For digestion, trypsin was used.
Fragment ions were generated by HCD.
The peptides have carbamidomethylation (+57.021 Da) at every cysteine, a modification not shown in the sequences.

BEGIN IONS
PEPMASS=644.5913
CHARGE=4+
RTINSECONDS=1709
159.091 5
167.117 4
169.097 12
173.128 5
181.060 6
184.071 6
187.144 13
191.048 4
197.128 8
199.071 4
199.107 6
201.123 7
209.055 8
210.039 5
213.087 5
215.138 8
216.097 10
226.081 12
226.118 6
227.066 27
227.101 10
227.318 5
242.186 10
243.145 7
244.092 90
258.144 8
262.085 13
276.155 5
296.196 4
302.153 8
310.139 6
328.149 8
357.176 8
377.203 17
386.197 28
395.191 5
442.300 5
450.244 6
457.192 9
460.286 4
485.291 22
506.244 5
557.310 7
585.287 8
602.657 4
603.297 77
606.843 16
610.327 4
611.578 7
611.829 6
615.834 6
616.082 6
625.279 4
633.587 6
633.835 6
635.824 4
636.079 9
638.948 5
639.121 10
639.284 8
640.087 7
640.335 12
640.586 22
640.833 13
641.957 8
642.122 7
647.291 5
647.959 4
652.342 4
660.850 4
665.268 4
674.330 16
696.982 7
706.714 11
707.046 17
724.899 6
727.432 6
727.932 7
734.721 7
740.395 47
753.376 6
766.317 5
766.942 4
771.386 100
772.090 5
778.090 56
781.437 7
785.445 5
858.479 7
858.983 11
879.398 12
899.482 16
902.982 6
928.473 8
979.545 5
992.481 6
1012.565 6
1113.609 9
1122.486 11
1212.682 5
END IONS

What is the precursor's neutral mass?
Multiplying (m/z − 1.00728) by 4 gives a neutral mass of 2574.336 Da.

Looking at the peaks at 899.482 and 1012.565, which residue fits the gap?
Delta = 113.083; match: leucine or isoleucine (L/I) (residue mass 113.084).

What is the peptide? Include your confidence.
DQLTCNKFDLKVTIKPAPETEK
ID confidence: high

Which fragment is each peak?
169.097 internal PA | 173.128 internal VT-CO | 187.144 internal LT-CO | 197.128 internal LT-H2O | 199.107 internal PE-CO | 201.123 internal VT | 215.138 internal LT | 216.097 a2+ | 226.081 b2-H2O+ | 227.066 b2-NH3+ | 227.101 internal PE | 242.186 internal LK | 243.145 internal NK | 244.092 b2+ | 258.144 y2-H2O+ | 262.085 internal TC | 276.155 y2+ | 302.153 y5++ | 310.139 internal PET-H2O | 328.149 internal PET | 357.176 b3+ | 377.203 y3+ | 386.197 y7++ | 395.191 internal PAPE | 442.300 internal LKVT | 450.244 y8++ | 457.192 internal PETE | 485.291 y13+++ | 506.244 y4+ | 557.310 y10++ | 585.287 y5-H2O+ | 603.297 y5+ | 606.843 y11++ | 615.834 y21++++ | 616.082 y21++++ M+1 | 625.279 internal PAPETE | 640.087 p-H2O++++ | 640.335 p-NH3++++ | 640.586 p-NH3++++ M+1 | 640.833 p-NH3++++ M+2 | 674.330 y6+ | 706.714 y18+++ | 707.046 y18+++ M+1 | 727.432 y13++ | 727.932 y13++ M+1 | 740.395 y19+++ | 753.376 y7-H2O+ | 771.386 y7+ | 778.090 y20+++ | 858.479 y15++ | 858.983 y15++ M+1 | 899.482 y8+ | 902.982 b15++ | 979.545 y17++ | 1012.565 y9+ | 1113.609 y10+ | 1122.486 b9+ | 1212.682 y11+